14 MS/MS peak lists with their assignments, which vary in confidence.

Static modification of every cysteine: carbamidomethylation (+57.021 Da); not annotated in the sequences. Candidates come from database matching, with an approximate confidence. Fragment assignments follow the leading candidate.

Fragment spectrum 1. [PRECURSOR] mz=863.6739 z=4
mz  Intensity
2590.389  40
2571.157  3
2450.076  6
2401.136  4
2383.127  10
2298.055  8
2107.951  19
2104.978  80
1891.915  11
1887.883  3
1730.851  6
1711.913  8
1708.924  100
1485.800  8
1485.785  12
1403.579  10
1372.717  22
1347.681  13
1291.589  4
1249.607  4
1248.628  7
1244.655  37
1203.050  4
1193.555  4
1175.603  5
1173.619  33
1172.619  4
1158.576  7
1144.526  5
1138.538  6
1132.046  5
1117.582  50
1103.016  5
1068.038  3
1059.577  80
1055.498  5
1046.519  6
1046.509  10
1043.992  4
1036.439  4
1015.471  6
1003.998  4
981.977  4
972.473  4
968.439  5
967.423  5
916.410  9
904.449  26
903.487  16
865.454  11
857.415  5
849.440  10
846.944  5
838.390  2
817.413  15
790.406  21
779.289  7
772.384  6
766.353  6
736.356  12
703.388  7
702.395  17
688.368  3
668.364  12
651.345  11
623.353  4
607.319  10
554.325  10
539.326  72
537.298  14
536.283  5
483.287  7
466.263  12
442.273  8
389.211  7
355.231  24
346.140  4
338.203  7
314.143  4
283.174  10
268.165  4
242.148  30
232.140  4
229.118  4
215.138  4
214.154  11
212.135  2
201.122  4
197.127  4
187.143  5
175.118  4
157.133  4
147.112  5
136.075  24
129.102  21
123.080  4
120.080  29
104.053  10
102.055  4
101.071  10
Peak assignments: y1+ +R (175.118); y2+ +G (232.140); y4+ +PL (442.273); y5+ +P (539.326); y6+ +Y (702.395); y7+ +D (817.413); y8+ +S (904.449); y10+ +SF (1138.538); y18+ (2104.978); y21+ +DMV (2450.076); b8+ (790.406); b9+ +I (903.487); b11+ +VD (1117.582); b12+ +M (1248.628); b13+ +V (1347.681); b16++ +PGK(+68.03) (849.440); b22+ (2401.136); y16-NH3++ (967.423); y18-H2O++ (1043.992); b8-H2O+ (772.384); b22-H2O+ (2383.127); PLG internal (268.165); VDM internal (346.140); AAIV internal (355.231); Imm-E (102.055); Imm-M (104.053); Imm-F (120.080); Imm-Y (136.075)
Proposed peptide: FLKSGDAAIVDMVPGK(+68.03)PMCVESFSDYPPLGR (90%)
Mods: crotonylation on K16 | Chemical formula: C155H239N37O46S3 | Mass error: +0.1 ppm | Explained intensity: 38%

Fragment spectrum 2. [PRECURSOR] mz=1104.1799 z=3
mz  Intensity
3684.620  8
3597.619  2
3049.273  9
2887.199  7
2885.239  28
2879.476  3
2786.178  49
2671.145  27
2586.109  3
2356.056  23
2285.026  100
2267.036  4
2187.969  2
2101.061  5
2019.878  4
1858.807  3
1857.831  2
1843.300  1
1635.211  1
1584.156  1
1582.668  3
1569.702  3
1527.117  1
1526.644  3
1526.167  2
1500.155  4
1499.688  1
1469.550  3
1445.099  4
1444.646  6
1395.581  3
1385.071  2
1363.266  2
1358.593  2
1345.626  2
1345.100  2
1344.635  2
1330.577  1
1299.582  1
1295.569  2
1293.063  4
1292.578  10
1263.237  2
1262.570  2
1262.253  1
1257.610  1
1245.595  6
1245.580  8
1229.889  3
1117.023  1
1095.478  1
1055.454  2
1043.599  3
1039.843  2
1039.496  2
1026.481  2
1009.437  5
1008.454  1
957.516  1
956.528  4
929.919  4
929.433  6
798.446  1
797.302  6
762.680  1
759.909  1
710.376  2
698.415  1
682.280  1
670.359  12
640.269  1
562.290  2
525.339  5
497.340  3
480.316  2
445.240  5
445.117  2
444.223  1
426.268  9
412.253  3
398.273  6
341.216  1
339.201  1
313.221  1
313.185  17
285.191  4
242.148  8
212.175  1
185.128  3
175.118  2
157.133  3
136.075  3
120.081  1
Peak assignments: nothing assigned
Proposed peptide: no reliable match

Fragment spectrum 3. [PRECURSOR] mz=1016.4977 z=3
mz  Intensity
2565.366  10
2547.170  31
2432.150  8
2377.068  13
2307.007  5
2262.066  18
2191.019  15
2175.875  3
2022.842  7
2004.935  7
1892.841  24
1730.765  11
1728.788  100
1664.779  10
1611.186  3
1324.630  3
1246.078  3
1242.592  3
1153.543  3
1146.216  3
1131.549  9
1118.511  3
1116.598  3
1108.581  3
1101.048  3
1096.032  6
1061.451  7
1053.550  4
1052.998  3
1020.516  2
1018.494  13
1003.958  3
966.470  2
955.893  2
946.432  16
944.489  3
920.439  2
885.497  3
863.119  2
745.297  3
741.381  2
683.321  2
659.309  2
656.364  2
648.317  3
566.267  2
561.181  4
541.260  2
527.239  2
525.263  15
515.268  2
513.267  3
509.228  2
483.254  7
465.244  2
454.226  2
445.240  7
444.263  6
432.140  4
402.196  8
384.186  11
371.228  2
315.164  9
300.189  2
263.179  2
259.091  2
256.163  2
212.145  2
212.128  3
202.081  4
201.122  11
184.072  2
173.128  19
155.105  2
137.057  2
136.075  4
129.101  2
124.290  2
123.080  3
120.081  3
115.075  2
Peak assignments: nothing assigned
Proposed peptide: unassigned

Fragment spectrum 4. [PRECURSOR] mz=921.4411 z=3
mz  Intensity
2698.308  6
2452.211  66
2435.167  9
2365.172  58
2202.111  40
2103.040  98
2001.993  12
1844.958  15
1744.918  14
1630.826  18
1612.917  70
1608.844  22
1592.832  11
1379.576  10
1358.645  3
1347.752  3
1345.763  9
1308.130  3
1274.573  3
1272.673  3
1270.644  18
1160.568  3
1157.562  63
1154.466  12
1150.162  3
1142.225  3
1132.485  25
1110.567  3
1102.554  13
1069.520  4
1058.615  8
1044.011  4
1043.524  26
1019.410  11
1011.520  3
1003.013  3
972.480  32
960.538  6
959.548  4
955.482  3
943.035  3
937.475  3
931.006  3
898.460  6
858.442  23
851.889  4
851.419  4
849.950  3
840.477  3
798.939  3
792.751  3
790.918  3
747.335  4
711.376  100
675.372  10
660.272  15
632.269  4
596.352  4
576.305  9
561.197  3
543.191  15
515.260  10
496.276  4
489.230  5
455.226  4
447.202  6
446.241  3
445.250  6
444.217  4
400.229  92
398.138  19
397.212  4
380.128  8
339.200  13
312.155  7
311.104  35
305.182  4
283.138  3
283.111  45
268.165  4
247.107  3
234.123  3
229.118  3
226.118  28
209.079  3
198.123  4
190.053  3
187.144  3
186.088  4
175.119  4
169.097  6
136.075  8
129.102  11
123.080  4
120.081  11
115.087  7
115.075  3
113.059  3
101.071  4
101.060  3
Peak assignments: y1+ +R (175.119); y3+ +PQ (400.229); y4+ +D (515.260); y6+ +PV (711.376); y7+ +F (858.442); y8+ +N (972.480); y9+ +A (1043.524); y10+ +N (1157.562); y11+ +I (1270.644); y14+ +PQL (1608.844); y17+ +E(+21.98)EL (2001.993); y18+ +T (2103.040); y19+ +V (2202.111); y20+ +Y (2365.172); y21+ +S (2452.211); y22++ +Y (1308.130); b2+ +M(+15.99)Y (311.104); b3+ +S (398.138); b4+ +Y (561.197); b5+ +V (660.272); b9+ (1154.466); b11+ +PQ (1379.576); y21-NH3+ (2435.167); b2-CH4SO+ (247.107); b3-H2O+ (380.128); b4-H2O+ (543.191); a2+ (283.111); a5+ (632.269); NA internal (186.088); PQ-CO internal (198.123); PQ internal (226.118); PVD internal (312.155); LPQ internal (339.200); Imm-Q (101.071); Imm-F (120.081); Imm-Y (136.075)
Proposed peptide: M(+15.99)YSYVTEELPQLINANFPVDPQR, carrying a sodium ion in place of a proton (+21.982 Da) at an undetermined site (90%)

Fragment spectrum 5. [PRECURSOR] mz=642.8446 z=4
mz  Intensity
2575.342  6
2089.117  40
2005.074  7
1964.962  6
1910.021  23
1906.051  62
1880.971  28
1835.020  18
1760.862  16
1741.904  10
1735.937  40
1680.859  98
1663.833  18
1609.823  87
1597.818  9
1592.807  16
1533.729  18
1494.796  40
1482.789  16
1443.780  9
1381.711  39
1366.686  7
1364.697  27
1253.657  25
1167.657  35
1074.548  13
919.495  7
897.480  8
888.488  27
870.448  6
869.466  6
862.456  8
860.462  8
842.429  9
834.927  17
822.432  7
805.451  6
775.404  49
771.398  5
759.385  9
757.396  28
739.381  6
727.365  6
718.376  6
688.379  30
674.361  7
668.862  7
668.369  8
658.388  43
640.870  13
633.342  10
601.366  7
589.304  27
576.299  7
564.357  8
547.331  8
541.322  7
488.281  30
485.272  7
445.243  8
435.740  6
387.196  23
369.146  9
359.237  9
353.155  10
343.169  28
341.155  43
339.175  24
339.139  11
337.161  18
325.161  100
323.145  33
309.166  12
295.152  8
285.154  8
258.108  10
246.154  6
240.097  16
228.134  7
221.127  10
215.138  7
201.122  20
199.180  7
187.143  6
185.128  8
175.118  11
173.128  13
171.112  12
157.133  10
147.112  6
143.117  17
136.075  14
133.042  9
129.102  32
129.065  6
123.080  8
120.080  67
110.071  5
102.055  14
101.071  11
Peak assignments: y1+ +R (175.118); y2+ +A (246.154); y3+ +L (359.237); y4+ +E (488.281); y5+ +L (601.366); y6+ +G (658.388); y7+ +F (805.451); y9+ +GG (919.495); y17++ (862.456); b14+ (1533.729); b17+ +LGG (1760.862); b19+ +FG (1964.962); y18-NH3+ (1835.020); a2+ (221.127); Imm-E (102.055); Imm-H (110.071); Imm-F (120.080); Imm-C(cam) (133.042); Imm-Y (136.075)
Proposed peptide: TFCPAHKSYIITGGLGGFGLELAR picked at isotope +3 (90%)
Mods: only the fixed ones | Chemical formula: C117H181N31O32S | Explained intensity: 17%

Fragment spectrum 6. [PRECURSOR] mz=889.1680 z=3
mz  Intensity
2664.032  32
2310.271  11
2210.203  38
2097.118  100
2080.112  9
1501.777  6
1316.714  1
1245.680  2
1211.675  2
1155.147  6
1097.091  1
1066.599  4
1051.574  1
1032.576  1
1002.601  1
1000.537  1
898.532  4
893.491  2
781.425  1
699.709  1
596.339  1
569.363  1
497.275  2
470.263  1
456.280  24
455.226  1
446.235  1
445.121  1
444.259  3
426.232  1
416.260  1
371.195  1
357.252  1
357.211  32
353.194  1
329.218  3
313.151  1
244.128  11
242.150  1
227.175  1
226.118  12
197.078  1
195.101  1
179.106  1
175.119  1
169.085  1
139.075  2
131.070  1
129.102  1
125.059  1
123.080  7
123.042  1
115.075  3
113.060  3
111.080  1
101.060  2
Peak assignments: y1+ +R (175.119); y9+ (1002.601); y11+ +QD (1245.680); y12+ +A (1316.714); y14+ +NA (1501.777); y19++ (1000.537); y20+ +P (2097.118); y21+ +I (2210.203); y22++ +V (1155.147); y23++ +L (1211.675); b2+ +(+43.01)-SL (244.128); b3+ +L (357.211); b4+ +V (456.280); b5+ +I (569.363); b20+ (2080.112); y8-NH3+ (898.532); y21-NH3++ (1097.091); b2-H2O+ (226.118); a3+ (329.218); LL internal (227.175); PNT internal (313.151); IPNT internal (426.232); PNTLAV internal (596.339)
Proposed peptide: (+43.01)-SLLVIPNTLAVNAAQDSTDLVAKLR (40%)

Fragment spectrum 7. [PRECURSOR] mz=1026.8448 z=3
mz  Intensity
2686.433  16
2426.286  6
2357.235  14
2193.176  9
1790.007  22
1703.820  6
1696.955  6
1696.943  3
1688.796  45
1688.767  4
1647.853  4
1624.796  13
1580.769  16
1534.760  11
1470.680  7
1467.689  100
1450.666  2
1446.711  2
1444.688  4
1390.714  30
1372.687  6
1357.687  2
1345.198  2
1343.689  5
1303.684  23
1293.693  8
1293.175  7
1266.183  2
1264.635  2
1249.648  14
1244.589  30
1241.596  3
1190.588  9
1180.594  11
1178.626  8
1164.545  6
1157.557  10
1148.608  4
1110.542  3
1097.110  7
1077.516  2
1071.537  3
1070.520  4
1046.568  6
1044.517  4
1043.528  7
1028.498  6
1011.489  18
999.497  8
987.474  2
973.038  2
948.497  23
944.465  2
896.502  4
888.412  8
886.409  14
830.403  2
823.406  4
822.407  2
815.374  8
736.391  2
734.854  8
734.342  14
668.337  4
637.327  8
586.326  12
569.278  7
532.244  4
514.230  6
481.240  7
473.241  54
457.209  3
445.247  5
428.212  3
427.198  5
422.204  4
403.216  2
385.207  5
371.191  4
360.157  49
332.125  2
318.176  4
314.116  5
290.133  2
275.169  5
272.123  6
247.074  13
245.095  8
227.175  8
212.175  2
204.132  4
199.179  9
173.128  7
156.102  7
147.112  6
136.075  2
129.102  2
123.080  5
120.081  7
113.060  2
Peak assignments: y1+ +K (147.112); y3+ +GA (275.169); y7+ (815.374); y8+ +A (886.409); y9+ +L (999.497); y10+ +A (1070.520); y11+ +S (1157.557); y12+ +S (1244.589); y13+ +I (1357.687); y14+ +S (1444.688); y16+ +PM(+15.99) (1688.796); y17++ +S (888.412); b2+ +IL (227.175); b9+ (944.465); b10+ +V (1043.528); b11+ +F (1190.588); b12+ +L (1303.684); b13+ +S (1390.714); y1-H2O+ (129.102); y16-CH4SO+ (1624.796); y22-NH3++ (1180.594); b13-H2O+ (1372.687); b16-H2O+ (1703.820); a2+ (199.179); SPM(+15.99)-H2O internal (314.116); SPM(+15.99) internal (332.125); PM(+15.99)SIS internal (532.244); Imm-F (120.081)
Proposed peptide: ILGEDSSKNVFLSPM(+15.99)SISSALAM(+31.99)VFMGAK (45%); else ILGEDSSKNVFLSPM(+15.99)SISSALAMVFM(+31.99)GAK (40%)
The peaks do not settle the modification site.

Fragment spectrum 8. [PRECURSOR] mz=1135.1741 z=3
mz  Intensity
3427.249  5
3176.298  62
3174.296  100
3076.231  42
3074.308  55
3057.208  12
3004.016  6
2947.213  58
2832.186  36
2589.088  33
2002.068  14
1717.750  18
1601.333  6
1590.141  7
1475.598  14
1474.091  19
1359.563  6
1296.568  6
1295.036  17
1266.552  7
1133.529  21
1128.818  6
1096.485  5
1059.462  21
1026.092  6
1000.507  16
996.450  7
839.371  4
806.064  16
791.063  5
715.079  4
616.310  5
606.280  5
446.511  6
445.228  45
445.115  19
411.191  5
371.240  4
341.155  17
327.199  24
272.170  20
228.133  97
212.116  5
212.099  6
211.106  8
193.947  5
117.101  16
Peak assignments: y2+ +PR (272.170); y3+ +V (371.240); y22++ (1266.552); y23+ +G (2589.088); y24++ +E (1359.563); y25+ +N (2832.186); y26+ +D (2947.213); y26++ (1474.091); y28+ +VQ (3174.296); b2+ +VQ (228.133); b3+ +V (327.199); b2-NH3+ (211.106); precursor-NH3+++ (1128.818)
Proposed peptide: VQVQDNEGCSVEATVK(+68.03)DNGNGTYSCSYVPR picked at isotope +2 (35%)

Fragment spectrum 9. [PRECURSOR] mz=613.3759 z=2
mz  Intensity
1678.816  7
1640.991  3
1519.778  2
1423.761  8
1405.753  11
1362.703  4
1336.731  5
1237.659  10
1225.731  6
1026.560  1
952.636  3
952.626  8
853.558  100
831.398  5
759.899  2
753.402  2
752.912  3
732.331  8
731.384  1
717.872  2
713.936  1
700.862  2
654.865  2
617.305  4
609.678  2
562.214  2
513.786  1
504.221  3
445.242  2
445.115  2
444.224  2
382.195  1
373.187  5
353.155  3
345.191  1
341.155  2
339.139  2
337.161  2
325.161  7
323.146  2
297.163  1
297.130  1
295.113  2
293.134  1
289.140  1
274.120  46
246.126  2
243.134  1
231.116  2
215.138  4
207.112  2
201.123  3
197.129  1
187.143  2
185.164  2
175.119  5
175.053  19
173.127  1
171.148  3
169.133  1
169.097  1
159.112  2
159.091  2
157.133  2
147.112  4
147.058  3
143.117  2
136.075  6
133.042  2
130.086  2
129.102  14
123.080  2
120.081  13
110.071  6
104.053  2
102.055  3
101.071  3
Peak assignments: nothing assigned
Proposed peptide: unassigned

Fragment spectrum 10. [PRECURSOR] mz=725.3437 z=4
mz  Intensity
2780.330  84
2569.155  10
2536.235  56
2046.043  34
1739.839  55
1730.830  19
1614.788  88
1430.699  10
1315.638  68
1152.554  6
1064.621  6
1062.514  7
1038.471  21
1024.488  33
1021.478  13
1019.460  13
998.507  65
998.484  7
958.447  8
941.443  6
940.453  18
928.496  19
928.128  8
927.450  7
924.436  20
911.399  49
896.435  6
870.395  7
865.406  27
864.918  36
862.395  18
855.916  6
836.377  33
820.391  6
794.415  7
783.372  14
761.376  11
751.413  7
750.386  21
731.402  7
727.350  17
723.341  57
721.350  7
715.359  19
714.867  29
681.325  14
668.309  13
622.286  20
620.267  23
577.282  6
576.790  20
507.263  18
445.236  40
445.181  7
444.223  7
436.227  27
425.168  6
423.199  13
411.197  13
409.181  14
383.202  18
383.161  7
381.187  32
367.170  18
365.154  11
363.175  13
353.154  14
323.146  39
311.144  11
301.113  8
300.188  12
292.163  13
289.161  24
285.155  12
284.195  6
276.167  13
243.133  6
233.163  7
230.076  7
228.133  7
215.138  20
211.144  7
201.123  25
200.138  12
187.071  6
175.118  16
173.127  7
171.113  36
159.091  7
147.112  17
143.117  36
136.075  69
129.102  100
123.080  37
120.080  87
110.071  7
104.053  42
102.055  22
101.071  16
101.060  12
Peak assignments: y1+ +R (175.118); y3+ +GG (289.161); y4+ +F (436.227); y5+ +A (507.263); y6+ +D (622.286); y7+ +T (723.341); y9+ +GM (911.399); y10+ +L (1024.488); y11+ +K (1152.554); y11++ (576.790); y12+ +Y (1315.638); y13++ +L (714.867); y14++ +A (750.386); y15+ +D (1614.788); y16++ +N (864.918); b2+ +FK (276.167); b6+ (761.376); b6++ (381.187); b7+ +Y (924.436); b8+ +N (1038.471); b22+++ (870.395); y8-H2O+ (836.377); y16-H2O++ (855.916); NDA internal (301.113); Imm-E (102.055); Imm-M (104.053); Imm-F (120.080); Imm-Y (136.075)
Proposed peptide: FKLEENYNMNDALYKLGMTDAFGGR picked at isotope +1 (80%); else FKLEENYNMN(+0.98)DALYKLGMTDAFGGR (15%)
Either deamidation, or the instrument picked a heavier isotope.

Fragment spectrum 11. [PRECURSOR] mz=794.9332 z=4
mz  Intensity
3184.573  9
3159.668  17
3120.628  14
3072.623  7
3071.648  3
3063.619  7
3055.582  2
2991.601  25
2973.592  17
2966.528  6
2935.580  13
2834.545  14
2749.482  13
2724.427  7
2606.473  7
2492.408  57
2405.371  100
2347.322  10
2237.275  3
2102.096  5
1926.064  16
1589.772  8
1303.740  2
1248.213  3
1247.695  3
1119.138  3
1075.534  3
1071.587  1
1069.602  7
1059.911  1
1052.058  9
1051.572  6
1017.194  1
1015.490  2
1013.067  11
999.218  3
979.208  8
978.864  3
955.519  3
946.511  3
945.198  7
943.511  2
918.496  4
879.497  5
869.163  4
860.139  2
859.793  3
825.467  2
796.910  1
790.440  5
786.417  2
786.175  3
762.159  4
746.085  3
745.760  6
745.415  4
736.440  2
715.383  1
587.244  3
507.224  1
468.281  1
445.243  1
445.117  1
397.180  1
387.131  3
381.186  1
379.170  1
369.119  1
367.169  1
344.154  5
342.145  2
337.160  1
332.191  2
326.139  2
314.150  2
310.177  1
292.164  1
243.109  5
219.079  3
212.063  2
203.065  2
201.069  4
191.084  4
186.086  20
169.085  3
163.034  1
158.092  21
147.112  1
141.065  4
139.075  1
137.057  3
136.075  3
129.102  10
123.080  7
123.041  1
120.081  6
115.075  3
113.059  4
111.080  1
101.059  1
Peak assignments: nothing assigned
Proposed peptide: no peptide assigned

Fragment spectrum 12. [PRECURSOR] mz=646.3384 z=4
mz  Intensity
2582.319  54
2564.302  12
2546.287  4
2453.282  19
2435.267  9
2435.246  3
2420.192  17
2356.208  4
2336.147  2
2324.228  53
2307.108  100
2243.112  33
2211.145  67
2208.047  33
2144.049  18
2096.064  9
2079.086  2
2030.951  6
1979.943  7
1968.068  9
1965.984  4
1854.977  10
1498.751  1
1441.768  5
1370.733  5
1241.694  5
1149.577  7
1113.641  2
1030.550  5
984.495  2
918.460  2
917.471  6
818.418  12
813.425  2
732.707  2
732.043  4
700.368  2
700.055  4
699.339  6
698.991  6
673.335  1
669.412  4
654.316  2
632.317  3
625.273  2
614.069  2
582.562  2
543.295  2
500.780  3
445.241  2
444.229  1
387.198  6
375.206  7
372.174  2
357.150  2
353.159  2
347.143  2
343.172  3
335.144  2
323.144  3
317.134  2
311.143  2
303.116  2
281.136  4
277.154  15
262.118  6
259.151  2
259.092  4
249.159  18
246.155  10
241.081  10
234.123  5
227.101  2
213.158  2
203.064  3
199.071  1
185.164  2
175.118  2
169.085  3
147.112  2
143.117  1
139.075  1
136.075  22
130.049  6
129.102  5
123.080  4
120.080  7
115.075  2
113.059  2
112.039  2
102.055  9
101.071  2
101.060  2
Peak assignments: nothing assigned
Proposed peptide: no confident match

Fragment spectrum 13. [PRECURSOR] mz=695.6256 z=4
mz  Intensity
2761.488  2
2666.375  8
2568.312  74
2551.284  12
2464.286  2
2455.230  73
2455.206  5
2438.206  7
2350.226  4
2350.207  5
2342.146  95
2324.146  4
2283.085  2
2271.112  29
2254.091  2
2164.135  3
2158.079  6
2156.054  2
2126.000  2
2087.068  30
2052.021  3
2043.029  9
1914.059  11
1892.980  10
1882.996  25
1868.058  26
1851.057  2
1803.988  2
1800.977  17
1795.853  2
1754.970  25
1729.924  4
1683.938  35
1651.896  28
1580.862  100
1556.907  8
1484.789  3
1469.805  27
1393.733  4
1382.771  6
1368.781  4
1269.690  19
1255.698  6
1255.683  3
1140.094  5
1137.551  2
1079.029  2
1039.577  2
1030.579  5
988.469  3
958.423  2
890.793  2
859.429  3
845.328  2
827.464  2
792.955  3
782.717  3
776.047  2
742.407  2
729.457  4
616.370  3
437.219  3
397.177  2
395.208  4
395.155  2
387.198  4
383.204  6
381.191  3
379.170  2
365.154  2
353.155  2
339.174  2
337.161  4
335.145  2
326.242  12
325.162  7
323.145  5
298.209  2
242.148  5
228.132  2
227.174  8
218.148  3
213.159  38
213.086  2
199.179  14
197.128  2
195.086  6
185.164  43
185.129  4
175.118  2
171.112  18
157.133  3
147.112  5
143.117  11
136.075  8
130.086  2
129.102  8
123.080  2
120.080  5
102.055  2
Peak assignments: y1+ +K (147.112); y14+ (1556.907); y16+ +DE (1800.977); y17+ +L (1914.059); y19+ +SY (2164.135); y20++ +D (1140.094); y21+ +A (2350.226); b2+ +LG (171.112); b3+ +G (228.132); y1-H2O+ (129.102); y1-NH3+ (130.086); a2+ (143.117); Imm-E (102.055); Imm-F (120.080); Imm-Y (136.075)
Proposed peptide: LGGSLADSYLDEGFLLDKKIGVNQPK picked at isotope +2 (70%)

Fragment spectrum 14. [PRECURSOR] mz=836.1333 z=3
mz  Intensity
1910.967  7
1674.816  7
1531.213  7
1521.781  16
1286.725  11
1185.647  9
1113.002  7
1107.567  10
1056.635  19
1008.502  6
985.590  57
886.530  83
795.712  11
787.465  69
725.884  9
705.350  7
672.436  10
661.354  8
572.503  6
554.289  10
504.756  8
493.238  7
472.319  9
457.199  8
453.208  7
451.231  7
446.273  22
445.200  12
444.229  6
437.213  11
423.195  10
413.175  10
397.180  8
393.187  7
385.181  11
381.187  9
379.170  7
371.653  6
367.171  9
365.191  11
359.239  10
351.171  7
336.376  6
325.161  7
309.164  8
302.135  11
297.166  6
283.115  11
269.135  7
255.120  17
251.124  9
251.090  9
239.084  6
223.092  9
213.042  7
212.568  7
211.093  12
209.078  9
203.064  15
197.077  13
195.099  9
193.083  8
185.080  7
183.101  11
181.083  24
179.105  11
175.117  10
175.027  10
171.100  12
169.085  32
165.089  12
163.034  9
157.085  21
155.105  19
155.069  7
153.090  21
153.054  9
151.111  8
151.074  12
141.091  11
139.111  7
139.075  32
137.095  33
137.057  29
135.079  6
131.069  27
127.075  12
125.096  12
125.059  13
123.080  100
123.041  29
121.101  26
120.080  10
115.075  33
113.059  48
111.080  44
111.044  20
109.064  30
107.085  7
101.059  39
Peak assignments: nothing assigned
Proposed peptide: no confident match

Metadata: Species listed for the study: Homo sapiens and Mus musculus. Proteolytic enzyme: trypsin. Where isotope peaks gave a fragment's charge, it was converted to its singly charged m/z.